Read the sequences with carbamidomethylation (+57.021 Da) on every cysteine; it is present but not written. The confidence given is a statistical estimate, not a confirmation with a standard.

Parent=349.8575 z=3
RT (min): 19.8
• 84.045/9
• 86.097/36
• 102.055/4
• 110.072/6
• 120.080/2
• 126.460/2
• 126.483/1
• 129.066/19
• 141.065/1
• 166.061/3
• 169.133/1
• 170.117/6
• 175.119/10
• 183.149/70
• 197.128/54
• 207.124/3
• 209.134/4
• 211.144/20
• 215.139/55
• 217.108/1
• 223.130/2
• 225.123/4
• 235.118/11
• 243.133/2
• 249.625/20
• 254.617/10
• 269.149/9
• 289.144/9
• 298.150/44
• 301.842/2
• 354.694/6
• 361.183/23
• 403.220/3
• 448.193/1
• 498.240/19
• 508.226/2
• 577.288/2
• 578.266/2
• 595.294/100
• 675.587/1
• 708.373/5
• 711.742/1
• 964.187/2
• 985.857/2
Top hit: EIPLPHGER - 99%
Modified residues: none | Precursor mass error: -0.2 ppm | Explained intensity: 80% | Backbone bonds with an ion: 6 of 8 | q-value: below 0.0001 | Order not shown by the fragments: E1-I2, G7-E8
Assigned peaks:
y1: 175.119
y3: 361.183
y4: 498.240
y4²⁺: 249.625
y5: 595.294
y5²⁺: 298.150
y6: 708.373
y6²⁺: 354.694
y7²⁺: 403.220
y7³⁺: 269.149
b2: 243.133
y5-H2O: 577.288
y5-NH3: 578.266
y5-H2O²⁺: 289.144
b2-H2O: 225.123
a1: 102.055
a2: 215.139
IP-CO internal: 183.149
PH-CO internal: 207.124
IP internal: 211.144
PH internal: 235.118
immonium E-H2O: 84.045
immonium L/I: 86.097
immonium H: 110.072

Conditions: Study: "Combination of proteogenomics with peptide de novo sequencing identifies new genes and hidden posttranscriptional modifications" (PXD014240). Derived from Sordaria macrospora. The sample: strain: R19027 (wild type); genotype: wild type; genome: PRJNA391581; material: mycelium; time: 7 days; medium: BMM liquid medium; method: trypsin digestion, pH 8. Proteins were subjected to digestion with trypsin.